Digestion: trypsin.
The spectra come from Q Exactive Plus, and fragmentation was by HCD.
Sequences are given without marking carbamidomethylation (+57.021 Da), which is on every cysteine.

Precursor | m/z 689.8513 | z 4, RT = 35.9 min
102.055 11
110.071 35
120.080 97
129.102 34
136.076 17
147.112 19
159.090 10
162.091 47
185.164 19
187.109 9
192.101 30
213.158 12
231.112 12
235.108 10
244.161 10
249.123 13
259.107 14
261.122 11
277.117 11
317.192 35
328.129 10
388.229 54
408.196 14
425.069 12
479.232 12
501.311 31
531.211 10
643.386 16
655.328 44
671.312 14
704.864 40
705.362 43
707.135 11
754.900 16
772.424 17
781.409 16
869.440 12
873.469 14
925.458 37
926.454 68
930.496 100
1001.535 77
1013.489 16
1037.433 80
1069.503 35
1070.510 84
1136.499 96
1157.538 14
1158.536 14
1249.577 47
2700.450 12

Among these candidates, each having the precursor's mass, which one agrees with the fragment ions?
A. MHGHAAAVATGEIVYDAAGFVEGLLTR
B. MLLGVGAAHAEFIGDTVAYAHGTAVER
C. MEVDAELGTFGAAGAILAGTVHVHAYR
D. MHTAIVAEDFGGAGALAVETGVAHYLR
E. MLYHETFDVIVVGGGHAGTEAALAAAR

Chosen: E (MLYHETFDVIVVGGGHAGTEAALAAAR). Matched fragment ions of the b and y series: 0 for A, 0 for B, 0 for C, 0 for D and 14 for E.

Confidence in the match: 99%
Ion assignments: 102.06 imm E | 110.07 imm H | 120.08 imm F | 136.08 imm Y | 185.16 int. VI-28 | 213.16 int. VI | 231.11 int. TF-18 | 249.12 int. TF | 317.19 y3 | 388.23 y4 | 408.20 b3 | 501.31 y5 | 643.39 y7 | 655.33 y15^2 | 704.86 y16^2 | 705.36 y16^2 13C | 772.42 y8 | 873.47 y9 | 930.50 y10 | 1001.54 y11 | 1037.43 b8 | 1136.50 b9 | 1249.58 b10